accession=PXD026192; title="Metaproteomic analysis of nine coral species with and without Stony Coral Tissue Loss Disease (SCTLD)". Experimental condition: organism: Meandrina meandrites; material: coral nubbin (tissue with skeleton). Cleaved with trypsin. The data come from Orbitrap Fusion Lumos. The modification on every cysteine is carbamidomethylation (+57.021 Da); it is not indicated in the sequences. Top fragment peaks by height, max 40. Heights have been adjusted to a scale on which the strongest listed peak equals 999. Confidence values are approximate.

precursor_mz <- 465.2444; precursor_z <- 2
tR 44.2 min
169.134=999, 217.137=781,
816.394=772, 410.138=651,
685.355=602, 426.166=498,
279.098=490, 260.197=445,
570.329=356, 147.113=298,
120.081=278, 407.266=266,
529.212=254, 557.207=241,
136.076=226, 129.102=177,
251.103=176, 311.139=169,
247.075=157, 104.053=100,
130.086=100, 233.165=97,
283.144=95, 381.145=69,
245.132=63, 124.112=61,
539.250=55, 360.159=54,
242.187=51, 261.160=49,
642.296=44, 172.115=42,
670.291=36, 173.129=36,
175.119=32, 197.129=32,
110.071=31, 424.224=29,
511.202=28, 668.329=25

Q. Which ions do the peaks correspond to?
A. 147.113 = y1 +K, 260.197 = y2 +I, 407.266 = y3 +F, 570.329 = y4 +Y, 685.355 = y5 +D, 816.394 = y6 +M, 245.132 = b2 +IM, 360.159 = b3 +D, 670.291 = b5 +YF, 129.102 = y1-H2O, 130.086 = y1-NH3, 242.187 = y2-H2O, 668.329 = y5-NH3, 217.137 = a2, 642.296 = a5, 233.165 = int. FI-CO, 247.075 = int. MD, 251.103 = int. DY-CO, 261.160 = int. FI, 279.098 = int. DY, 283.144 = int. YF-CO, 311.139 = int. YF, 410.138 = int. MDY, 424.224 = int. YFI, 426.166 = int. DYF, 539.250 = int. DYFI, 557.207 = int. MDYF, 104.053 = M immonium, 120.081 = F immonium, 136.076 = Y immonium

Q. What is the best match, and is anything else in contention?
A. IMDYFIK - secure, 99%

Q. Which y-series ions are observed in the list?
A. y1, y2, y3, y4, y5 and y6.

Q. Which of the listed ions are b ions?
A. b2, b3 and b5.

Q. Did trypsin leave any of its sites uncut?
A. No missed cleavages.